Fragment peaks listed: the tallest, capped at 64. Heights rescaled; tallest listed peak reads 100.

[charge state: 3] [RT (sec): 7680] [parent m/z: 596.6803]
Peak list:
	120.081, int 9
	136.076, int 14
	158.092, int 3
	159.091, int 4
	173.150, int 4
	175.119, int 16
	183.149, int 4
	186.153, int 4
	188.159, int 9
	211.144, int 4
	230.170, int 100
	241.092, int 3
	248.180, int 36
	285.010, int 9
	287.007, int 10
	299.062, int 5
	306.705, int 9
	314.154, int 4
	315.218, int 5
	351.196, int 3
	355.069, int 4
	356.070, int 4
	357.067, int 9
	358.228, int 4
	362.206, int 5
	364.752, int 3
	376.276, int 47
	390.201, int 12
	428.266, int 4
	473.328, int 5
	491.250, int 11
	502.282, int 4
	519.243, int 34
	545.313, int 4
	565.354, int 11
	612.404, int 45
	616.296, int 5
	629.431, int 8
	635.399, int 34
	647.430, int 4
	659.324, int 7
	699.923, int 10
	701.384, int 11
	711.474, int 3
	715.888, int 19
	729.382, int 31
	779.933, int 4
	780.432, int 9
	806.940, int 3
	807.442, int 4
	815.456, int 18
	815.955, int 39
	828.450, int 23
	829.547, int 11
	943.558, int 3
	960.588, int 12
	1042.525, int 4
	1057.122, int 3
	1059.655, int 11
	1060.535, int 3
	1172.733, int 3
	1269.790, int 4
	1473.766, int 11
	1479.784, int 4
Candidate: (+229.16)-C(+57.02)EPIVMTVPRK(+229.16) (firm)
Monoisotopic mass: 1787.0203 Da | Precursor error: -0.7 ppm | Bonds covered: 9 of 10 | Source protein: Coronin-1B (CORO1B, Q9BR76) | Protein positions: 345-355 | Species: Homo sapiens | Neutral mass: 1787.019 Da | Order not fixed by the main ion series: P9-R10
Interpreted peaks:
183.149  internal-PI-CO
211.144  internal-PI
230.170  tag ion
306.705  y3-NH3^2+
315.218  y3^2+
362.206  a1
364.752  y4^2+
376.276  y1
390.201  b1
491.250  a2
519.243  b2
612.404  y3-NH3
616.296  b3
629.431  y3
635.399  y9^2+
699.923  y10^2+
701.384  a4
711.474  y4-NH3
729.382  b4
828.450  b5
829.547  y5
943.558  y6-NH3
960.588  y6
1042.525  b7-H2O
1059.655  y7
1060.535  b7
1172.733  y8
1269.790  y9

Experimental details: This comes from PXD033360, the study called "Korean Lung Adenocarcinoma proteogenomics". The sample was obtained from Homo sapiens. Experimental condition: material: lung tissue; clinical group: never-smoker lung adenocarcinoma without EGFR or ALK alteration; extract: tryptic peptides, high-pH reversed-phase fraction, global proteome; fraction: 9. The digest was prepared with trypsin. MS instrument: Q Exactive | fragmentation: HCD.